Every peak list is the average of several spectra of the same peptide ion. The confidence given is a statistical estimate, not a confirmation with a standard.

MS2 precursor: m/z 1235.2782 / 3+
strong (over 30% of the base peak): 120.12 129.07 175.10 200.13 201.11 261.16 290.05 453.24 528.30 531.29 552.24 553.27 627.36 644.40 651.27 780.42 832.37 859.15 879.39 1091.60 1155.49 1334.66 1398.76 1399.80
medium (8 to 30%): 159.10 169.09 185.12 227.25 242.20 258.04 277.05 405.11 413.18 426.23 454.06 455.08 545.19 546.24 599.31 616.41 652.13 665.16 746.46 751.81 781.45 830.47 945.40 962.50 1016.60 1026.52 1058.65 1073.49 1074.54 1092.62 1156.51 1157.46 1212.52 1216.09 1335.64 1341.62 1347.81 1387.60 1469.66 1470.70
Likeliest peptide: LFVGNLPFSVDSAQLAGLFEQ[Deamidated]AGSVEM[Oxidation]VEVVYDR (prob. 85%); LFVGNLPFSVDSAQ[Deamidated]LAGLFEQAGSVEM[Oxidation]VEVVYDR (prob. 15%)
Localization is not certain.
Modifications: deamidation on Q21 and oxidation on M27
Monoisotopic mass: 3702.8127 Da
Matched intensity: 57%
Backbone bonds with an ion: 19 of 33
Assignments for the first candidate:
175.10  y1+
290.05  y2+
453.24  y3+
227.25  y3++
552.24  y4+
651.27  y5+
780.42  y6+
879.39  y7+
1026.52  y8+
1155.49  y9+
1341.62  y11+
1398.76  y12+
1469.66  y13+
1058.65  y19++
261.16  b2+
531.29  b5+
644.40  b6+
1347.81  b13+
830.47  b16++
859.15  b17++
627.36  b6-NH3+
616.41  a6+
120.12  imm. F
454.06  y3+ 13C
553.27  y4+ 13C
652.13  y5+ 13C
781.45  y6+ 13C
1156.51  y9+ 13C
1399.80  y12+ 13C
1470.70  y13+ 13C

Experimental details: Sample: Zea mays. Dissociation method: HCD. Low-resolution MS/MS; allow 0.5 m/z on fragment masses.